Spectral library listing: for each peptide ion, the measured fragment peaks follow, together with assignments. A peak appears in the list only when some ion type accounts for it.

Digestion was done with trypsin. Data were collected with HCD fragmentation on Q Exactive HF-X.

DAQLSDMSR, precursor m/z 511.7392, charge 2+
101.0726 = 48 [imm(Q)], 104.0545 = 18 [imm(M)],
159.0785 = 60 [a2], 175.1212 = 24 [y1],
187.0737 = 41 [b2], 315.1334 = 33 [b3],
393.1965 = 38 [y3], 409.6993 = 31 [y7-H2O²⁺],
508.2242 = 19 [y4], 595.2576 = 100 [y5],
708.3432 = 81 [y6], 819.3770 = 20 [y7-NH3],
836.4047 = 16 [y7]
Confidence: very strong